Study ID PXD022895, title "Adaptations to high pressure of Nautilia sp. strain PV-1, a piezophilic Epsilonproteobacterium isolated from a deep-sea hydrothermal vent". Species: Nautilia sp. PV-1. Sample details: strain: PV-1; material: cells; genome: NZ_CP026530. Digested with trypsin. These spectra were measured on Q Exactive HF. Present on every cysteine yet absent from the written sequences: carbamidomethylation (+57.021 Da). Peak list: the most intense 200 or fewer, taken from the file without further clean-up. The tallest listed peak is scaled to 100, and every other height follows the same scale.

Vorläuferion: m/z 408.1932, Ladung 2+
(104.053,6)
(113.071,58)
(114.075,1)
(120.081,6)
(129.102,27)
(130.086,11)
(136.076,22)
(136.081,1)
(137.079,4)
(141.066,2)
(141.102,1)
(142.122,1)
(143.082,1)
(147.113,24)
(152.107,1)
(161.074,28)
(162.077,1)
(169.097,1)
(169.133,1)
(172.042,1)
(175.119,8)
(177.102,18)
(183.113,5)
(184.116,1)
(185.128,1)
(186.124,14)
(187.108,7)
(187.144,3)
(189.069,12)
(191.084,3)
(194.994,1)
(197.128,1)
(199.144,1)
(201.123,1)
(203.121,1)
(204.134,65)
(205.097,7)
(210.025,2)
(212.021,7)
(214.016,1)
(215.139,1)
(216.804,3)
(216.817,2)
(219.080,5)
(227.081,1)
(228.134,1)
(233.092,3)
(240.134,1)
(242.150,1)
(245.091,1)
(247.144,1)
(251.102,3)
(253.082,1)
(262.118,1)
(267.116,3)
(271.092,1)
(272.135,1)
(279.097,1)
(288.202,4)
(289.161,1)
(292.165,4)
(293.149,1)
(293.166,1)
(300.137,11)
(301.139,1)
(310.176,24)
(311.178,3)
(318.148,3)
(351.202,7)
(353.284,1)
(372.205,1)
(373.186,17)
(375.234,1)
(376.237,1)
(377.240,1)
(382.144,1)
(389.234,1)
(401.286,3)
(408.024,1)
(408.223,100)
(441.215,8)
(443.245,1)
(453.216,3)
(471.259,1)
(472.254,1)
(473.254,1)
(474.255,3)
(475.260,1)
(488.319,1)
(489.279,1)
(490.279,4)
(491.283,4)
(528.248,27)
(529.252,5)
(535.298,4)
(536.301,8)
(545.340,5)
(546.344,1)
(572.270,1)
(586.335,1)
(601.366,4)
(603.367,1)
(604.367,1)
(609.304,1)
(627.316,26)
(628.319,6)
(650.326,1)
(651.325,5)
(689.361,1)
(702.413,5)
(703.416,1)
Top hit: GMVSMYK (95%)
PTMs: none | Chemical formula: C35H58N8O10S2 | Error: +0.1 ppm | Bond coverage: 5 of 6 | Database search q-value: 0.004 | Protein: Membrane protein insertase YidC (yidC, B9L9D7) | Residues: 349-355
Ions assigned:
147.113: y1 +K
310.176: y2 +Y
441.215: y3 +M
528.248: y4 +S
627.316: y5 +V
189.069: b2 +GM
129.102: y1-H2O
130.086: y1-NH3
292.165: y2-H2O
293.149: y2-NH3
609.304: y5-H2O
161.074: a2
300.137: internal MVS-H2O
318.148: internal MVS
382.144: internal SMY
104.053: imm. M
136.076: imm. Y
137.079: imm. Y 13C
162.077: a2 13C
293.166: y2-H2O 13C
301.139: internal MVS-H2O 13C
311.178: y2 13C
529.252: y4 13C
628.319: y5 13C